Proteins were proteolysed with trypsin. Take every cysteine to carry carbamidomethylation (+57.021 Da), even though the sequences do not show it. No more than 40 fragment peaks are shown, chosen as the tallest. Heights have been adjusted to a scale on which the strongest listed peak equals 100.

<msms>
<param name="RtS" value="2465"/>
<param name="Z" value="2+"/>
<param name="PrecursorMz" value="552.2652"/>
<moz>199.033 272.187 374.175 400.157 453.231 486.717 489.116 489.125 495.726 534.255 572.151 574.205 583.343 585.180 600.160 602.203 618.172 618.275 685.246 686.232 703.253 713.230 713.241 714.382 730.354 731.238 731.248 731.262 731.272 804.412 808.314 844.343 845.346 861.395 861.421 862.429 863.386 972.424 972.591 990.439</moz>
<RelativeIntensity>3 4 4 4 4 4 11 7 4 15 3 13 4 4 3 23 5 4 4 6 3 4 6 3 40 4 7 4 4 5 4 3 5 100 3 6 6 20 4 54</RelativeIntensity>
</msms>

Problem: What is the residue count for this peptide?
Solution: The peptide is 8 residues long.

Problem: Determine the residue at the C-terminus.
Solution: Lysine, K.

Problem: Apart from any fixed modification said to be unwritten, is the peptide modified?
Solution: Yes. To report: phosphorylation on Y4.

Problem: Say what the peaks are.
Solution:
730.354 → y5
861.395 → y6 +M
990.439 → y7 +E
495.726 → y7(2+)
374.175 → b3 +LEM
731.248 → b5 +Y(+79.97)N
972.424 → y7-H2O
486.717 → y7-H2O(2+)
713.241 → b5-H2O
703.253 → a5
489.125 → internal MY(+79.97)N
602.203 → internal MY(+79.97)NI

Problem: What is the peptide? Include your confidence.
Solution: LEMY(+79.97)NILK - very strong, 99%

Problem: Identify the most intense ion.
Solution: mz=861.395; ion=y6; description=the last 6 residues (MYNILK), charge 1+

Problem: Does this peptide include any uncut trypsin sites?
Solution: Missed cleavages: none.